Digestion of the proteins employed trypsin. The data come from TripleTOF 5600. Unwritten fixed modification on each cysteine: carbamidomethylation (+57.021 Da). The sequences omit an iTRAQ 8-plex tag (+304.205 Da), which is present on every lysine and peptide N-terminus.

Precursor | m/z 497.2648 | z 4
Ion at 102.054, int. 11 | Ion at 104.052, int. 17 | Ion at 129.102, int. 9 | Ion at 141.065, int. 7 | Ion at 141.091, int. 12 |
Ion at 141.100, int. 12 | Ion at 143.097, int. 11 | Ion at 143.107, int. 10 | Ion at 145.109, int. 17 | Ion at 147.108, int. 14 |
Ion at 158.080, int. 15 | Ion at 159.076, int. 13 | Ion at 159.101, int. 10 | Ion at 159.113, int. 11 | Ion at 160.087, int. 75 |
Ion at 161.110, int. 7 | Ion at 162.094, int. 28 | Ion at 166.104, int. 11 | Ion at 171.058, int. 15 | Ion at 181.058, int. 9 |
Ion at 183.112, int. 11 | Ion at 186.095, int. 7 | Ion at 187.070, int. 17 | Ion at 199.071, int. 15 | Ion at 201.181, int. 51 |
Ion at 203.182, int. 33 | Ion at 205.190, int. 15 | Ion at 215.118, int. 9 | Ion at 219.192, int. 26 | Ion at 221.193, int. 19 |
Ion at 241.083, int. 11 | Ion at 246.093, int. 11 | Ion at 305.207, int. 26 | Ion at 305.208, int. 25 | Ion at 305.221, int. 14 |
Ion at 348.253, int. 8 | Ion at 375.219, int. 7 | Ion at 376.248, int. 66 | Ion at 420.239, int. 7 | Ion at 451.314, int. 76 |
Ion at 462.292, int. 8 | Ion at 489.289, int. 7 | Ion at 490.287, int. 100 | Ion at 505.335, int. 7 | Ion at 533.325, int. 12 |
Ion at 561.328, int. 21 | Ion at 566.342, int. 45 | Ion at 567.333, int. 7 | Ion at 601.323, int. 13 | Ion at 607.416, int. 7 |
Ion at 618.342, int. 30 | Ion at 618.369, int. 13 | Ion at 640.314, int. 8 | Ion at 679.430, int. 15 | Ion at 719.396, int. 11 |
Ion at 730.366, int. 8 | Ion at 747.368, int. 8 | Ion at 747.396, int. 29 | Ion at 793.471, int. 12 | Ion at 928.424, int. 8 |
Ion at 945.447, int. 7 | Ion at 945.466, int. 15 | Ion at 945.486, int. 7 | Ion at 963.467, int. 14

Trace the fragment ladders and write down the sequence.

Precursor neutral mass is 1985.030 Da (m/z 497.2648, charge state 4+).

Beginning at water plus a proton (19.018), read the y ions from the C-terminus:
y1 451.314: +432.296 = K(+304.21)
y2 566.342: +115.028 = D
y3 679.430: +113.088 = L/I
y4 793.471: +114.041 = N
Step from the final y ion to the whole peptide (MH+): 1192.57 = unidentified residues

Stepping through the b ions from the N-terminus, beginning from a proton (1.007):
b1 376.248: +375.241 = A with the terminal +304.21
b2 490.287: +114.039 = N
b3 561.328: +71.041 = A
b4 618.342: +57.014 = G
b5 747.396: +129.054 = E
b7 963.467: +216.071 = possibly D + T, or E + S

Given the precursor mass, the b ion at 963.467 and the y ion at 793.471 break bonds that are 230.11 apart: possibly E + T, or M + V

Sequence with mass gaps: ANAGE(216.071 Da)(230.11 Da)NLDK. Read L as L or I.

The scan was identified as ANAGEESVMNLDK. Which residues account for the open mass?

216.071 = ES (calculated 216.075)
230.11 = VM (calculated 230.109)
Total: 1985.035 Da calculated, 1985.030 Da from the precursor.

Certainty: 0.99
Labelled peaks: immonium E (102.054), immonium M (104.052), internal GE-CO (159.076), internal GE (187.070), a_1 (348.253), b_1 (376.248), y_1 (451.314), a_2 (462.292), b_2 (490.287), a_3 (533.325), b_3 (561.328), y_2 (566.342), b_4-NH3 (601.323), b_4 (618.342), y_3 (679.430), a_5 (719.396), b_5-NH3 (730.366), b_5 (747.396), y_4 (793.471), b_7-H2O (945.466), b_7 (963.467)